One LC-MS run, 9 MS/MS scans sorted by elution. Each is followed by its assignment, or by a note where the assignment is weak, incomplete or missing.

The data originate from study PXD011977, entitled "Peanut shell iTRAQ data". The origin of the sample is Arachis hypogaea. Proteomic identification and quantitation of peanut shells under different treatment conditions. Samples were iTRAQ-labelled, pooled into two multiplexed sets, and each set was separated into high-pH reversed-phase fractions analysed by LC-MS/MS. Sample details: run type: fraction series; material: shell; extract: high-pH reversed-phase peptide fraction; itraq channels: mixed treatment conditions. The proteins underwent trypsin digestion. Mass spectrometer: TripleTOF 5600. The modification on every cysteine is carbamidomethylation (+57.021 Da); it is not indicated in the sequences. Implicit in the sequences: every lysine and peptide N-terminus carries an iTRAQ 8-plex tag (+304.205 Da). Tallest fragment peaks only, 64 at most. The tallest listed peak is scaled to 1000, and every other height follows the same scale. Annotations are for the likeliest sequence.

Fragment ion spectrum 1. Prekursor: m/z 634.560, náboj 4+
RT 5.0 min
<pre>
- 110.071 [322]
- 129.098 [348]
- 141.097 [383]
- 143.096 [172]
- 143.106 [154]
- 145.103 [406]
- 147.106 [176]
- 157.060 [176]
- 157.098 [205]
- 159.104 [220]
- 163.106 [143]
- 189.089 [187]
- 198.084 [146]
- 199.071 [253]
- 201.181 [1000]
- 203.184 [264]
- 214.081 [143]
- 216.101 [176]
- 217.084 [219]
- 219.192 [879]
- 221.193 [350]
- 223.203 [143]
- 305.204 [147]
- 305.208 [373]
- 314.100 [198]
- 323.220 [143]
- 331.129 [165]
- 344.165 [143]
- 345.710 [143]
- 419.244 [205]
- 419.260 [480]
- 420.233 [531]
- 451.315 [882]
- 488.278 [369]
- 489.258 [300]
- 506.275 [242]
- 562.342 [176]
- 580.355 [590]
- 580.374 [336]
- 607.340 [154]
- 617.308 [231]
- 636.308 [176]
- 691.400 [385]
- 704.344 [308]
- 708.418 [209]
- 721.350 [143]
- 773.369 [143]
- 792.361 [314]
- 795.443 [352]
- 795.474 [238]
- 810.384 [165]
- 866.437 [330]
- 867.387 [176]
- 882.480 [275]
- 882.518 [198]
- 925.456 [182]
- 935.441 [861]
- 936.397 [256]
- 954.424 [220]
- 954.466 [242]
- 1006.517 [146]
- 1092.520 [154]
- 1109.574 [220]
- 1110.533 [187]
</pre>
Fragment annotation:
* 451.315 = y1
* 580.355 = y2
* 708.418 = y3
* 795.443 = y4
* 882.480 = y5
* 420.233 = b1
* 636.308 = b3
* 810.384 = b5
* 867.387 = b6
* 954.424 = b7
* 1110.533 = b9
* 562.342 = y2-H2O
* 691.400 = y3-NH3
* 345.710 = y3-H2O^2
* 704.344 = y10-H2O^2
* 489.258 = b2-H2O
* 792.361 = b5-H2O
* 936.397 = b7-H2O
* 1092.520 = b9-H2O
* 305.208 = whole tag
Peptide call: N(deam)SESSGSVGVDTNNSSQEK
Chance of being right: 0.90
Share of listed intensity explained: 34%; Cleavages seen: 11 of 18

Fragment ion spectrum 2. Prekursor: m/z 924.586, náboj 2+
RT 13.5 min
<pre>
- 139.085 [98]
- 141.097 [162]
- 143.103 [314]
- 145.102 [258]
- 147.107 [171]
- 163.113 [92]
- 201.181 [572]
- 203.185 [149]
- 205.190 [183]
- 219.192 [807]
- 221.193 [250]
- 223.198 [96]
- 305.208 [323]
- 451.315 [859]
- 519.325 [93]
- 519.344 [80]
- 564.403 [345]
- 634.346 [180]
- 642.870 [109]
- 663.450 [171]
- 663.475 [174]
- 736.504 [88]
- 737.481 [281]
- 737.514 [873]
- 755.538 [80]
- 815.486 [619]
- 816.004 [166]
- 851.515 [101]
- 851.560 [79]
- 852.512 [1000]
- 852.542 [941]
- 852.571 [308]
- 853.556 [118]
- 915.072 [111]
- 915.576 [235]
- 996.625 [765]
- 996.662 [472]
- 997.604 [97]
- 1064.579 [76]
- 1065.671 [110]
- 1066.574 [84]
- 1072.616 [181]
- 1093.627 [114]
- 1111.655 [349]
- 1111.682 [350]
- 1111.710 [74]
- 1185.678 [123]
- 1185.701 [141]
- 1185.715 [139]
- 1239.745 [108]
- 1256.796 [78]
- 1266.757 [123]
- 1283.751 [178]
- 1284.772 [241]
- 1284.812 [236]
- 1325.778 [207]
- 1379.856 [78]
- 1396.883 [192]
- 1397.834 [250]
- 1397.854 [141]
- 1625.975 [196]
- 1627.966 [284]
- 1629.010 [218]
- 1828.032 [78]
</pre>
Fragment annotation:
* 451.315 = y1
* 564.403 = y2
* 663.475 = y3
* 996.625 = y6
* 1111.655 = y7
* 737.514 = b1
* 852.542 = b2
* 1072.616 = b4
* 1185.715 = b5
* 1284.772 = b6
* 1397.854 = b7
* 1266.757 = b6-H2O
* 1379.856 = b7-H2O
* 915.576 = p-H2O^2
Peptide call: KN(deam)GYIVIK
Chance of being right: 0.98
Share of listed intensity explained: 34%; Cleavages seen: 6 of 7

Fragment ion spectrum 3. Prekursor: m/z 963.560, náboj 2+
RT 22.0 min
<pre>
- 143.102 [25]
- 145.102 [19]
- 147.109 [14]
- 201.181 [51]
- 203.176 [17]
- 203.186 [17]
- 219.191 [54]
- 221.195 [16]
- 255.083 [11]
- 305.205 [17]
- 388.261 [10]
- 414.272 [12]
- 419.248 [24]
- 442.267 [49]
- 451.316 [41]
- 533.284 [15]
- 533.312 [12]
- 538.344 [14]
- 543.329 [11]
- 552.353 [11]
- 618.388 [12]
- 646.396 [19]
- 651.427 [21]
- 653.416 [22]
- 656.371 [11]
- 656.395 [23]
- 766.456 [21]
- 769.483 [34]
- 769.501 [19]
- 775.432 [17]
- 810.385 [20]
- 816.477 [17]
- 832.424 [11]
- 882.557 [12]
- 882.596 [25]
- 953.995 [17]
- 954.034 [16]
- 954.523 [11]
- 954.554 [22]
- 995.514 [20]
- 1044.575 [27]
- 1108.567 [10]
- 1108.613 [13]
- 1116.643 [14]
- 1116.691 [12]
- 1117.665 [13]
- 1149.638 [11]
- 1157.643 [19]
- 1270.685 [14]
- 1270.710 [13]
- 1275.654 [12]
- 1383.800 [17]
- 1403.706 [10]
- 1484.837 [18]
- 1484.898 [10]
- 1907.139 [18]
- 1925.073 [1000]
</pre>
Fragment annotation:
* 451.316 = y1
* 538.344 = y2
* 651.427 = y3
* 766.456 = y4
* 1275.654 = b9
* 954.554 = p-H2O^2
Peptide call: QTLEIAEAN(deam)LSK
Chance of being right: 0.35
Other possibilities: other (prob. 0.65)

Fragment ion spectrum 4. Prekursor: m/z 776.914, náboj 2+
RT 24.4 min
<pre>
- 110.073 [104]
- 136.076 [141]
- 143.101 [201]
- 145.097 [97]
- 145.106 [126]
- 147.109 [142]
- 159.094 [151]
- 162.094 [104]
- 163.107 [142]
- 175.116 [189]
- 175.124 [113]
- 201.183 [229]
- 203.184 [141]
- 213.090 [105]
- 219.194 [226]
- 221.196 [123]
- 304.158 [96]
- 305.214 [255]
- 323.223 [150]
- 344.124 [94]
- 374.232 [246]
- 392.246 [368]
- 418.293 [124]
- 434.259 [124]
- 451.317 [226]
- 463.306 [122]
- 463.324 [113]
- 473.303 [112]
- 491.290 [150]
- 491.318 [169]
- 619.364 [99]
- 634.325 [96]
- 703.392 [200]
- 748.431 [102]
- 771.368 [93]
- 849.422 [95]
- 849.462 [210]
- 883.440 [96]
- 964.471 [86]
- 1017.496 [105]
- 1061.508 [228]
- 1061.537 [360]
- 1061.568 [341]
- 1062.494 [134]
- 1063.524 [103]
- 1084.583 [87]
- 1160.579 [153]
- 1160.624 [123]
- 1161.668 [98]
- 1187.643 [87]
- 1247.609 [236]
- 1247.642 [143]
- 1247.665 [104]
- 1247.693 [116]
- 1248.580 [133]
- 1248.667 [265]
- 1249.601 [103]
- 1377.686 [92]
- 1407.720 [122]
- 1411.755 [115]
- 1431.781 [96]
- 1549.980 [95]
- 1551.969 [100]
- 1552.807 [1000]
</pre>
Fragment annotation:
* 175.116 = y1
* 304.158 = y2
* 849.462 = y7
* 964.471 = y8
* 1061.537 = y9
* 1160.579 = y10
* 392.246 = b1
* 491.318 = b2
* 703.392 = b4
* 1248.667 = b9
* 473.303 = b2-H2O
* 463.324 = a2
* 344.124 = int(PDM)
* 305.214 = whole tag
Peptide call: SVPDMTTVLER selected as M+1
Chance of being right: 0.99
Share of listed intensity explained: 26%; Cleavages seen: 6 of 10

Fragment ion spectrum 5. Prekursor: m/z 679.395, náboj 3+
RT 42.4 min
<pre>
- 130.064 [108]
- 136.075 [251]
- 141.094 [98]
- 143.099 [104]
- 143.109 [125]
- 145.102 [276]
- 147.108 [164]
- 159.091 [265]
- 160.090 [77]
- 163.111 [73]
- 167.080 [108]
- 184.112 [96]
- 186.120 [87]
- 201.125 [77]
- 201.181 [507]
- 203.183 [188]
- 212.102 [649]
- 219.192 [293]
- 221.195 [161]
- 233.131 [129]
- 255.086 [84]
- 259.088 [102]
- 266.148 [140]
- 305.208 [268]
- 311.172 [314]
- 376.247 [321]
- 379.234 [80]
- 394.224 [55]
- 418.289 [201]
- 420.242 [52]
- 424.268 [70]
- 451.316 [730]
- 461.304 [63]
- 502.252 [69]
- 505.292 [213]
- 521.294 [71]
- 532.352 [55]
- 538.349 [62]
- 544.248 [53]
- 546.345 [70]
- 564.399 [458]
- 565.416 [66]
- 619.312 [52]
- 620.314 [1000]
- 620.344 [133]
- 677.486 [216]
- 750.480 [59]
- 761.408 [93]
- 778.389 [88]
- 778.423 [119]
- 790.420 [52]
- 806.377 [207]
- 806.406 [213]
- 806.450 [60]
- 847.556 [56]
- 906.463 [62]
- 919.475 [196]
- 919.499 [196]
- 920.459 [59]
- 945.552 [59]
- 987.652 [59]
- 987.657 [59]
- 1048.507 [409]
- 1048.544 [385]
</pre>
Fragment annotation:
* 451.316 = y1
* 564.399 = y2
* 677.486 = y3
* 987.652 = y6
* 376.247 = b1
* 505.292 = b2
* 620.314 = b3
* 806.406 = b4
* 919.475 = b5
* 1048.507 = b6
* 311.172 = int(PNV)
* 159.091 = W immonium
* 305.208 = whole tag
Peptide call: AEDWLEPNVLLK selected as M+1
Chance of being right: 0.99
Share of listed intensity explained: 41%; Cleavages seen: 9 of 11

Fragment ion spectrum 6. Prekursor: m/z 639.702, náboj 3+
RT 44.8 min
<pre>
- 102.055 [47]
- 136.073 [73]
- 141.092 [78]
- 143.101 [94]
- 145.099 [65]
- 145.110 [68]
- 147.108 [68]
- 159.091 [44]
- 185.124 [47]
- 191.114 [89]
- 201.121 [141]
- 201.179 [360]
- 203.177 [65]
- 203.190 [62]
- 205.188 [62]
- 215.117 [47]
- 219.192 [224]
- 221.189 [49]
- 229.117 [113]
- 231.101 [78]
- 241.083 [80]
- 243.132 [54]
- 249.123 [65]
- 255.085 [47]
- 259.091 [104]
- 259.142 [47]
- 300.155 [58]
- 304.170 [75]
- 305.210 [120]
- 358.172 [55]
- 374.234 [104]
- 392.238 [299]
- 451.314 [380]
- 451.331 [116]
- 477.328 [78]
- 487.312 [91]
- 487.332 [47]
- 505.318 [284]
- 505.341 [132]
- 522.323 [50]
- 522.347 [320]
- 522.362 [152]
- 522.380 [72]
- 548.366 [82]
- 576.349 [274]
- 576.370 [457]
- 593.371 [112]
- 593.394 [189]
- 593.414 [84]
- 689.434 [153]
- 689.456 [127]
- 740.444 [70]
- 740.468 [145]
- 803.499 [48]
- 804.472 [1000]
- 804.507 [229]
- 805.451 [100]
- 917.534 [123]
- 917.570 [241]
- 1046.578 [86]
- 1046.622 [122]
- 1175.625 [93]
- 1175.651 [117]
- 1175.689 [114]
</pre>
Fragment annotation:
* 451.314 = y1
* 522.362 = y2
* 593.394 = y3
* 740.468 = y4
* 392.238 = b1
* 505.341 = b2
* 576.370 = b3
* 689.456 = b4
* 804.472 = b5
* 917.570 = b6
* 1046.622 = b7
* 1175.651 = b8
* 487.312 = b2-H2O
* 477.328 = a2
* 548.366 = a3
* 300.155 = int(ALD)
* 102.055 = E immonium
Peptide call: SLALDIEEFAAK selected as M+2
Chance of being right: 0.99
Share of listed intensity explained: 43%; Cleavages seen: 11 of 11

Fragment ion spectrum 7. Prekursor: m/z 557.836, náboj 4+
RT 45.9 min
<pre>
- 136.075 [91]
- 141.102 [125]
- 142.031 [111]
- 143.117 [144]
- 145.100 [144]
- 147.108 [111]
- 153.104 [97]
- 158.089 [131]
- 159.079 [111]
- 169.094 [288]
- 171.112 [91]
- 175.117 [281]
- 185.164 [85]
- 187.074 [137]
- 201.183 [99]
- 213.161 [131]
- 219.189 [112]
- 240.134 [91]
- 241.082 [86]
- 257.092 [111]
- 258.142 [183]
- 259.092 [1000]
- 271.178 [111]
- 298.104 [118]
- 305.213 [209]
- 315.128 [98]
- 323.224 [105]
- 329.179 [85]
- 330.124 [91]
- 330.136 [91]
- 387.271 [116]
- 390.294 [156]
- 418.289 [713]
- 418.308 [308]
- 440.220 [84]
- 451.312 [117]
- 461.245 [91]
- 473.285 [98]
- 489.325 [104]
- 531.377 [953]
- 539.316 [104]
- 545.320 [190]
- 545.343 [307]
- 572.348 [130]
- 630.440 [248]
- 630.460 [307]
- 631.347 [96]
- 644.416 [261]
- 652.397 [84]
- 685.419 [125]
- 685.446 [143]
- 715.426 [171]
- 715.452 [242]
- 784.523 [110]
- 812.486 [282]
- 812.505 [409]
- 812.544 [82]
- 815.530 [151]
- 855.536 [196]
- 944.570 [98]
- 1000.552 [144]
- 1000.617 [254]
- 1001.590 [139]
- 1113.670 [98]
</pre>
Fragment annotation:
* 175.117 = y1
* 387.271 = y3
* 545.343 = y5
* 644.416 = y6
* 715.452 = y7
* 812.505 = y8
* 1113.670 = y11
* 418.289 = b1
* 531.377 = b2
* 630.440 = b3
* 815.530 = b5
* 944.570 = b6
* 1001.590 = b7
* 158.089 = y1-NH3
* 271.178 = y2-NH3
* 315.128 = int(GQE)
* 305.213 = whole tag
Peptide call: ILVGQEGILSTPAVSAVIR selected as M+1
Chance of being right: 0.99
Share of listed intensity explained: 39%; Cleavages seen: 13 of 18

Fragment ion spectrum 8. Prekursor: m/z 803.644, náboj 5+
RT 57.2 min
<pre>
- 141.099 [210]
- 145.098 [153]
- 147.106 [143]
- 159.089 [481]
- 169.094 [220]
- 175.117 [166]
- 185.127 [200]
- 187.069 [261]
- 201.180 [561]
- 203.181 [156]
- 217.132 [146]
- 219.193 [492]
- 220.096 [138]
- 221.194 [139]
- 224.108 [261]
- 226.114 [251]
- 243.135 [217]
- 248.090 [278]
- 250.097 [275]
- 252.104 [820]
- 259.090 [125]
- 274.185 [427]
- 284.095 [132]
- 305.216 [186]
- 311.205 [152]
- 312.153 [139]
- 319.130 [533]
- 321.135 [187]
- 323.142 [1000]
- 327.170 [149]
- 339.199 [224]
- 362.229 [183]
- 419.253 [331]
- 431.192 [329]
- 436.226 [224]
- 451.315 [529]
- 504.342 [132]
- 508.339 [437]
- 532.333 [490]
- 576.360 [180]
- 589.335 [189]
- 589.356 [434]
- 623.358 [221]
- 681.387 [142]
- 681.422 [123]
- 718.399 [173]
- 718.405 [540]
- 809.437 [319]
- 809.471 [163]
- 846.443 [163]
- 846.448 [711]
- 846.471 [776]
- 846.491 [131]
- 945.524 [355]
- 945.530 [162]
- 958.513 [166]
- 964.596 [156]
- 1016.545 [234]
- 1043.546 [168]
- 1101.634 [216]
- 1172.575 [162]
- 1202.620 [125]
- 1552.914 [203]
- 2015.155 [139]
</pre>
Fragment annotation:
* 451.315 = y1
* 964.596 = y6
* 1101.634 = y7
* 1552.914 = y12
* 623.358 = y15^3
* 2015.155 = y16
* 362.229 = b1
* 419.253 = b2
* 532.333 = b3
* 589.356 = b4
* 718.405 = b5
* 846.471 = b6
* 945.530 = b7
* 1016.545 = b8
* 504.342 = a3
* 339.199 = int(PAGL)
* 431.192 = int(PAFD)
* 159.089 = W immonium
Peptide call: GGLGEQVAASGISVWNPAFDVTPAGLIHGIITEK selected as M+1
Chance of being right: 0.80
Other possibilities: GGLGEQVAASGISVWN(deam)PAFDVTPAGLIHGIITEK (prob. 0.10)
The 1 Da shift has two readings: isotope or deamidation.

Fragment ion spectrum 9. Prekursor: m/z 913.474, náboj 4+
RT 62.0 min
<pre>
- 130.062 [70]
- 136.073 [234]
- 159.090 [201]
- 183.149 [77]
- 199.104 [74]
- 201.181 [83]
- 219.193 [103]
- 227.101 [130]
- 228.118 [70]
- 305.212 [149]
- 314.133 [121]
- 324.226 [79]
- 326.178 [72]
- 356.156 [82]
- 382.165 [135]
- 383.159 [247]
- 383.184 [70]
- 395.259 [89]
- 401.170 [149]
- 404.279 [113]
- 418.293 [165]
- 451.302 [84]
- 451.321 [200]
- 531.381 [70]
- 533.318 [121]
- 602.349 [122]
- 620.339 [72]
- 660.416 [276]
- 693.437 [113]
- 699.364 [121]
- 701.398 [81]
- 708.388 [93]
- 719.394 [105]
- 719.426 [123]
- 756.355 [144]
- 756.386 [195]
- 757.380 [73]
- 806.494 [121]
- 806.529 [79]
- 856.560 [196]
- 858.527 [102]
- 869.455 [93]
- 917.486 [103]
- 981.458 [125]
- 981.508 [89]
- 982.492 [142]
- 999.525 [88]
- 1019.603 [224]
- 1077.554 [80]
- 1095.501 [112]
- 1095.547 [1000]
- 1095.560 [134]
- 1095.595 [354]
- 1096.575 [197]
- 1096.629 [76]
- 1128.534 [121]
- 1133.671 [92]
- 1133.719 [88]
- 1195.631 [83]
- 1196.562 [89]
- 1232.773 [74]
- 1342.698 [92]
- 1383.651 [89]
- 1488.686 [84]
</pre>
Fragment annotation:
* 699.364 = y7
* 756.386 = y8
* 869.455 = y9
* 1095.560 = y11
* 404.279 = b1
* 533.318 = b2
* 719.426 = b4
* 1128.534 = b7
* 1488.686 = b10
* 326.178 = y3-NH3
* 981.458 = y10-NH3
* 1077.554 = y11-H2O
* 602.349 = b3-H2O
* 917.486 = b6-CH4SO
* 1383.651 = b9-H2O
* 314.133 = int(PTD)
* 324.226 = int(PIL)
* 159.090 = W immonium
* 305.212 = whole tag
Peptide call: VESVM(ox)DFSWSPTDPILALFVPELGGGNQPAR selected as M+1
Chance of being right: 0.90
Share of listed intensity explained: 26%; Cleavages seen: 9 of 30